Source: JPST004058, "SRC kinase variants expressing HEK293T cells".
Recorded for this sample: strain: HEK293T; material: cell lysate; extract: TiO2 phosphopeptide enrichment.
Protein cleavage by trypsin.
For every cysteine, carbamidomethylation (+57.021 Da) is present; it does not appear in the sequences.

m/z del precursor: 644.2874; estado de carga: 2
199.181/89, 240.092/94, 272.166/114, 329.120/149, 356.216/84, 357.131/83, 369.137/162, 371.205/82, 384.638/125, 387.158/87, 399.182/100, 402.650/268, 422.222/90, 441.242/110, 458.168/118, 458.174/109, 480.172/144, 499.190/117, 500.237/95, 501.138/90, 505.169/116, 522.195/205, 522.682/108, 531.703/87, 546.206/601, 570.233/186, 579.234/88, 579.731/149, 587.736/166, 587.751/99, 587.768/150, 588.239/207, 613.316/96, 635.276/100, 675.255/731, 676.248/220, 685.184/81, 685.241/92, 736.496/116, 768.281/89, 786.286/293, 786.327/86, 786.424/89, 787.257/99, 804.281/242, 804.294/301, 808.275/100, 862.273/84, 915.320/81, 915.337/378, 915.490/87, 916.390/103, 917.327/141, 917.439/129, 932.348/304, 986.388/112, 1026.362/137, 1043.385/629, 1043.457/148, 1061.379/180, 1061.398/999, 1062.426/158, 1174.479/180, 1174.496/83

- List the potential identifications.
  ILEQEEY[+79.9663]QR - 99%

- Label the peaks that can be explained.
  - a2, 199.181
- y4-H2O++, 329.120
- b3, 356.216
- y5++, 402.650
- y6-NH3++, 458.168
- internal LEQE, 500.237
- internal EY[+79.9663]Q, 501.138
- y7-H2O++, 522.195
- y7-NH3++, 522.682
- y3, 546.206
- y8-NH3++, 579.234
- y8++, 587.736
- y8++ M+1, 588.239
- b5, 613.316
- precursor-H2O++, 635.276
- y4, 675.255
- y5-H2O, 786.286
- y5-NH3, 787.257
- y5, 804.294
- y6-NH3, 915.320
- y6, 932.348
- y7-H2O, 1043.385
- y7, 1061.398
- y8, 1174.479

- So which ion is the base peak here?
  The peak at m/z 1061.398 is the ion y7, which here means the last 7 residues (EQEEYQR), charge 1+.

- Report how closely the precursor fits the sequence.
  Computed m/z 644.2845, giving +4.5 ppm error.